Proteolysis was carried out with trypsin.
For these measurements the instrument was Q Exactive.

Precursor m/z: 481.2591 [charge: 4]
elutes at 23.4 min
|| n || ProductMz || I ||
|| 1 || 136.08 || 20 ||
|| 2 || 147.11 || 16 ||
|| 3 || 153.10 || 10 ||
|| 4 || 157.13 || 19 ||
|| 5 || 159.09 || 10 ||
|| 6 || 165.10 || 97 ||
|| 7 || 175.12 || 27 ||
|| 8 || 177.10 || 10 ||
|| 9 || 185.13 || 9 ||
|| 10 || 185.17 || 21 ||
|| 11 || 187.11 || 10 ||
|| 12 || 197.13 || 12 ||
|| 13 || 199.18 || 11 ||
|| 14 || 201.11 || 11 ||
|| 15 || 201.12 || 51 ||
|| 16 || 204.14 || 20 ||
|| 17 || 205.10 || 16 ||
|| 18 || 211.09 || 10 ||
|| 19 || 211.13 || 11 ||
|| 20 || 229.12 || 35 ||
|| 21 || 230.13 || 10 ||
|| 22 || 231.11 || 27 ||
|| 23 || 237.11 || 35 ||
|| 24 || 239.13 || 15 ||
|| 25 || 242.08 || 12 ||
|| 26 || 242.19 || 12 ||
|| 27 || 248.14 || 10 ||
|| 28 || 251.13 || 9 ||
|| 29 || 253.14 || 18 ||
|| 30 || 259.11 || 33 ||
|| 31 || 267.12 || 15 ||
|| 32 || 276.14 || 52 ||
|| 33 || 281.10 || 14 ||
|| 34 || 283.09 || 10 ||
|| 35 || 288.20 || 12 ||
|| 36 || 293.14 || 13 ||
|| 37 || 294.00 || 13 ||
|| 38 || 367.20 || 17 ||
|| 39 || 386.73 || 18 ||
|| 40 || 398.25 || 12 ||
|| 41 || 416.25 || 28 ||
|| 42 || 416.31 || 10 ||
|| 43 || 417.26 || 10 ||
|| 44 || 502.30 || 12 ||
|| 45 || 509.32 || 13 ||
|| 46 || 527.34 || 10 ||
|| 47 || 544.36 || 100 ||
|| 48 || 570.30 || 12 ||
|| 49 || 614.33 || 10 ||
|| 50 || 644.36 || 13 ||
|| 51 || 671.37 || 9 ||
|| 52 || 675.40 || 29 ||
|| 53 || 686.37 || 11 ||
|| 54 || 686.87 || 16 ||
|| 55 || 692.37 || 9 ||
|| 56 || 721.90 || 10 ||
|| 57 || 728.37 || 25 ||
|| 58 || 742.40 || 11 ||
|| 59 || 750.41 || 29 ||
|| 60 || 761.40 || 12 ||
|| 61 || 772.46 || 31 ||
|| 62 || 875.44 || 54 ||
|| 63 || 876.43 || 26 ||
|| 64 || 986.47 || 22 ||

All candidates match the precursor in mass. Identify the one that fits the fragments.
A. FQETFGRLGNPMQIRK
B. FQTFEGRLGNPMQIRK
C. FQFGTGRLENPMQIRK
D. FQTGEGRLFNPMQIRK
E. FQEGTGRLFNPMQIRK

C: FQFGTGRLENPMQIRK.

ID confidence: secure
Fragment ions:
mz,ion
147.11,y1
248.14,a2
259.11,b2-NH3
276.14,b2
386.73,y6^2+
398.25,QIR internal
544.36,y4
671.37,y11^2+
675.40,y5
721.90,y12^2+
750.41,y13^2+
772.46,y6